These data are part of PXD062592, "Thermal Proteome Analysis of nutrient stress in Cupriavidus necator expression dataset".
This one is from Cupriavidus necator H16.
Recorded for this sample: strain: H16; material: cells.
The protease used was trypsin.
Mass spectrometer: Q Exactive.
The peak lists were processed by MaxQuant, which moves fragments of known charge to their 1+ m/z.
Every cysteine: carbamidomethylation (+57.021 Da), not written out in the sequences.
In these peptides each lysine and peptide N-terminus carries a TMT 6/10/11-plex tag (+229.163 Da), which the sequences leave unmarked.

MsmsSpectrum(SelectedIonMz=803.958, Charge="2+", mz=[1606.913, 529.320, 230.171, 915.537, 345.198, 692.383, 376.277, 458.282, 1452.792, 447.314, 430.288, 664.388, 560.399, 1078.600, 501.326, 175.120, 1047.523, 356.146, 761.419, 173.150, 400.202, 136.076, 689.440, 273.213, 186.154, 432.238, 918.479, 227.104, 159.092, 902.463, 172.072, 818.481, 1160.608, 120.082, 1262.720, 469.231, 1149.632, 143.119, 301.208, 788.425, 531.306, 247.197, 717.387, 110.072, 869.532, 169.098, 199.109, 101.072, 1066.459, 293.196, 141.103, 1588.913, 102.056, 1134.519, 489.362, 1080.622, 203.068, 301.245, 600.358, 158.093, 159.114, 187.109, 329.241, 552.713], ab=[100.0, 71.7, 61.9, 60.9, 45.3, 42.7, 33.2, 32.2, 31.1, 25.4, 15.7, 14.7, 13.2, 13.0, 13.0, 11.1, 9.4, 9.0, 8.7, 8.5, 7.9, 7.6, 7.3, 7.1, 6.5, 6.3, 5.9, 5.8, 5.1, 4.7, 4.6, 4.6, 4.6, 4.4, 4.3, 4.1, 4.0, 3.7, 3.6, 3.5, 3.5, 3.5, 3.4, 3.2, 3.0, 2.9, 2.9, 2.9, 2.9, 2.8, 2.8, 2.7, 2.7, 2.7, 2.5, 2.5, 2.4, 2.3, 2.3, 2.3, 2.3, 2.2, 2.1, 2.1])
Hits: {"DLAYPEEIAK": "near certain, 99%"}
PTMs: only the fixed ones; Formula: C68[13C]8H121N13[15N]2O22; Monoisotopic mass: 1605.9020 Da; Matched intensity: 78%; Backbone bonds with an ion: 9 of 9; Protein: DNA-directed RNA polymerase subunit beta (rpoB, Q0K606); Residues: 1216-1225; Organism: Cupriavidus necator; Residues whose order the peaks leave open: none
What each peak is: 376.277 -> y1, 447.314 -> y2, 560.399 -> y3, 689.440 -> y4, 818.481 -> y5, 915.537 -> y6, 1078.600 -> y7, 1149.632 -> y8, 1262.720 -> y9, 345.198 -> b1, 458.282 -> b2, 529.320 -> b3, 692.383 -> b4, 918.479 -> b6, 1047.523 -> b7, 1160.608 -> b8, 430.288 -> a2, 501.326 -> a3, 664.388 -> a4, 1606.913 -> parent, 199.109 -> int(PE-CO), 227.104 -> int(PE), 356.146 -> int(PEE), 469.231 -> int(PEEI), 102.056 -> imm. E, 136.076 -> imm. Y, 230.171 -> whole tag